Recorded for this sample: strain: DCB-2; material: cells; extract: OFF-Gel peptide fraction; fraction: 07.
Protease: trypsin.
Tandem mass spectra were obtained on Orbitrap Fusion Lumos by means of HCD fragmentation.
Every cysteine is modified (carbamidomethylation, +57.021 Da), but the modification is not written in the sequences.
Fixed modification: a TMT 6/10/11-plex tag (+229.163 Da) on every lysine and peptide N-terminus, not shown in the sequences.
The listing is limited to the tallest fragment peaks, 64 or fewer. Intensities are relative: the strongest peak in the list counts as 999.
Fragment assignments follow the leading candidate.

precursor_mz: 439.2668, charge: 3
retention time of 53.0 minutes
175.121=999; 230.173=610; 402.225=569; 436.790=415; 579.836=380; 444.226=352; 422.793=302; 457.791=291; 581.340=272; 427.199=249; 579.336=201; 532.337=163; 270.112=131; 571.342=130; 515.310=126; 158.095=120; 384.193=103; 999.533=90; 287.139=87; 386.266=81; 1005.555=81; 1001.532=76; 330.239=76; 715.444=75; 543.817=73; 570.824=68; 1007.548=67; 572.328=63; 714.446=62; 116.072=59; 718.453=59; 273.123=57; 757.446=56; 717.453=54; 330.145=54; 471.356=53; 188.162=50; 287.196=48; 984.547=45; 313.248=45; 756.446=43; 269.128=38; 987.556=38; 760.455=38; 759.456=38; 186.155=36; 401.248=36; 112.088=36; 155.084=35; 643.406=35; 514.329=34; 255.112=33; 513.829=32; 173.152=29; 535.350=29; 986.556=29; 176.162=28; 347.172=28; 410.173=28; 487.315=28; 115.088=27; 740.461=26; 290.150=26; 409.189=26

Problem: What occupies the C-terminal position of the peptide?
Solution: Arginine, symbol R.

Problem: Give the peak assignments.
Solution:
- y1, 175.121
- y2, 290.150
- y3, 347.172
- y4, 444.226
- y5 2+, 401.248
- y6 2+, 457.791
- b1, 287.196
- b2, 402.225
- b3, 515.310
- b4 2+, 436.790
- b6 2+, 513.829
- b7 2+, 571.342
- y1-NH3, 158.095
- y2-NH3, 273.123
- y3-NH3, 330.145
- y4-NH3, 427.199
- a3, 487.315
- int. PG, 155.084
- int. PGD, 270.112
- int. LK, 471.356
- Imm-R-NH3, 112.088
- tag ion, 230.173
- b6 2+ M+1, 514.329

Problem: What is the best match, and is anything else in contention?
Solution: GDLKPGDR
How sure: 0.99
Close rivals: nothing close

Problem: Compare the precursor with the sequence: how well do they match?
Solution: We calculate m/z 439.2627, so the error is +9.4 ppm.